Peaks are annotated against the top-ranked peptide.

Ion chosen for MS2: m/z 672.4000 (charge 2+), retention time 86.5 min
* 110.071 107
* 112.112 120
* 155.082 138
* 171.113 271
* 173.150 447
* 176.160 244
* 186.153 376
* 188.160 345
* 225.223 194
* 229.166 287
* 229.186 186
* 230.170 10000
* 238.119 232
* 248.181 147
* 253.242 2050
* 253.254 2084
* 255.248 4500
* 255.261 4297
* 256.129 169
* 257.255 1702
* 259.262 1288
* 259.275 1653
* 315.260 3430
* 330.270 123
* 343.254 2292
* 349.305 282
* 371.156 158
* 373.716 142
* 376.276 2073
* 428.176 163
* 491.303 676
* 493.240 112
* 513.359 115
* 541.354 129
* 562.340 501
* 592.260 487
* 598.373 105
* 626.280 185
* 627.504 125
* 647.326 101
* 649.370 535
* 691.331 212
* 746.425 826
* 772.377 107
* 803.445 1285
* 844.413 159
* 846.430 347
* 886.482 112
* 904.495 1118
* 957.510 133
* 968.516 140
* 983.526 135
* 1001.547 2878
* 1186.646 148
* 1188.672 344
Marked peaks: y1 376.276; y2 491.303; y3 562.340; y4 649.370; y5 746.425; y5 2+ 373.716; y6 803.445; y7 904.495; y8 1001.547; b1 343.254; b3 541.354; b4 598.373; b8 968.516; y7-H2O 886.482; a1 315.260; a3 513.359; internal-PTG-H2O 238.119; internal-PTG 256.129; internal-PSAD 371.156; cleaved tag 230.170
Sequence: [TMT6plex]-IPTGPSADK[TMT6plex] [99%]
Mods: a TMT 6/10/11-plex tag on the N-terminus and a TMT 6/10/11-plex tag on K9 | Mass error: -0.6 ppm | Protein match: G8 domain-containing protein (MGAL_10B035197, A0A8B6DQH2) | Stretches of unproven order: none

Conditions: Origin (species): Mytilus galloprovincialis. Experimental condition: material: oocytes; multiplexed conditions: seawater control, DMSO 1.5 M, ethylene glycol 1.5 M, each cryoprotectant with flash freezing or monitored slow freezing; fraction: 5. The digest was prepared with trypsin. Instrument | LTQ Orbitrap Elite.